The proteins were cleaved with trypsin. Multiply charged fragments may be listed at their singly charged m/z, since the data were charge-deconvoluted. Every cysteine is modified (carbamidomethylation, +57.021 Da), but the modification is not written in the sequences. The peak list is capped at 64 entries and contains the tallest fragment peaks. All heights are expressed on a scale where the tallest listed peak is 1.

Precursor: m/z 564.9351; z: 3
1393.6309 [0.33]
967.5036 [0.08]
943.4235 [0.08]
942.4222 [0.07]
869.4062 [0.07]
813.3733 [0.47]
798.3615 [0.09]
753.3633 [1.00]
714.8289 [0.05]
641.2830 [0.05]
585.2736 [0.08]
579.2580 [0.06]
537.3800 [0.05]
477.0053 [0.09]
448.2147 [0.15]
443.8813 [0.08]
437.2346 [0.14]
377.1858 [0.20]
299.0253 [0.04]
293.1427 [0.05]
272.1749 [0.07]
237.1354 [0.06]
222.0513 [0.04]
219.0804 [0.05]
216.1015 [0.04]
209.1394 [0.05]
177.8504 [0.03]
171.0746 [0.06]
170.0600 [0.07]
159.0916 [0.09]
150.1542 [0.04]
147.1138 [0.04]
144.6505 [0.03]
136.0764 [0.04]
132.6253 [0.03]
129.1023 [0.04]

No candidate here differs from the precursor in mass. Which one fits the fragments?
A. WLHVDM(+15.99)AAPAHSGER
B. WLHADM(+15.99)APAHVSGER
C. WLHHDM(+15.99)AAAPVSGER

Pick A, WLHVDM(+15.99)AAPAHSGER. Series b and y, matched ions: 10 for A, 3 for B and 3 for C.

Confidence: 99%
Peak labels: 448.2147: y4, 585.2736: y5, 293.1427: y5++, 753.3633: y7, 377.1858: y7++, 579.2580: y11++, 1393.6309: y13, 437.2346: b3, 798.3615: b6, 869.4062: b7, 216.1015: y4-NH3++, 272.1749: a2, 209.1394: internal HV-CO, 219.0804: internal M(+15.99)A, 237.1354: internal HV, 159.0916: W immonium